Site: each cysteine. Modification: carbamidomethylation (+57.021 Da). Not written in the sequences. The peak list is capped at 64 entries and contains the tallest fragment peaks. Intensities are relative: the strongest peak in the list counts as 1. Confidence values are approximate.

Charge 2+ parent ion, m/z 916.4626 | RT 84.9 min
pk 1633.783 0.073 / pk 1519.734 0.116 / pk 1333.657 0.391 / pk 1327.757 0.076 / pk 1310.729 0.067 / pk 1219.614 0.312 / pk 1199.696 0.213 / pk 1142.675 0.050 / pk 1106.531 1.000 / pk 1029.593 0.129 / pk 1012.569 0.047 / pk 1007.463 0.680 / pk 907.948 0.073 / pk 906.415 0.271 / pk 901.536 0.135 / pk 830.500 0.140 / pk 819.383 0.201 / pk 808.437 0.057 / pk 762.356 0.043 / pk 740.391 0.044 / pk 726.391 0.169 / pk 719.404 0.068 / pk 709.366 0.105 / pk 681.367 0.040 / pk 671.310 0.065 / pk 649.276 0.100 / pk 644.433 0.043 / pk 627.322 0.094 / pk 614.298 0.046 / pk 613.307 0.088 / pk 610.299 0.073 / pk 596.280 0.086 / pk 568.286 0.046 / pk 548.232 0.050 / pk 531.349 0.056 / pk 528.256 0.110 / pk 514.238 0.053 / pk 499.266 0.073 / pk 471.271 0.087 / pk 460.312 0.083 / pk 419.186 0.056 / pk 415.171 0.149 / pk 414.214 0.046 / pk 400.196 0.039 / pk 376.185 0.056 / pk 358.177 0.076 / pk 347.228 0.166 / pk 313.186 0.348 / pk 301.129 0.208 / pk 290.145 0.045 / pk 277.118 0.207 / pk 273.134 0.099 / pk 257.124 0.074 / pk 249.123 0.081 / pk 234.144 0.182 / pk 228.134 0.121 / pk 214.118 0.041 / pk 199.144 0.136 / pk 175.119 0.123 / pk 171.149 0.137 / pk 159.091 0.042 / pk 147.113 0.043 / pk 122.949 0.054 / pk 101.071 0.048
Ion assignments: 159.091 Imm-W; 171.149 a2; 175.119 y1; 199.144 b2; 214.118 int. VN; 228.134 int. NI; 273.134 int. NW-28; 290.145 y2; 301.129 int. NW; 313.186 b3; 400.196 int. VNW; 414.214 int. WNI; 415.171 int. NWN; 419.186 y3; 471.271 a4; 499.266 b4; 514.238 int. VNWN; 528.256 int. NWNI; 548.232 y4; 596.280 b5-17; 613.307 b5; 649.276 y5; 709.366 b6-17; 726.391 b6; 762.356 y6; 808.437 b7-17; 819.383 y7; 906.415 y8; 907.948 precursor-17(2+); 1007.463 y9; 1106.531 y10; 1219.614 y11; 1333.657 y12; 1519.734 y13; 1633.783 y14
Peptide matches:
- VVNWNIVTSGLTEEDR - very strong, 99%
Modifications: none
Theoretical neutral mass: 1830.9112 Da
Bonds covered: 14 of 15
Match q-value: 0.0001
Residues the ladder does not order: none
Probably co-isolated: EFVQQGLQAGELAIISK/2 at m/z 916.00, with 147.113 y1; 234.144 y2; 277.118 b2; 347.228 y3; 376.185 b3; 460.312 y4; 531.349 y5; 644.433 y6; 830.500 y8; 901.536 y9; 1029.593 y10; 1142.675 y11; 1199.696 y12; 1327.757 y13

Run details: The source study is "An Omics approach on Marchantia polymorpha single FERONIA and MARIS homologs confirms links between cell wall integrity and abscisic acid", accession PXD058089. Organism of origin: Marchantia polymorpha. Proteins were proteolysed with trypsin. The measurements used Q Exactive Plus as the mass spectrometer and HCD for fragmentation.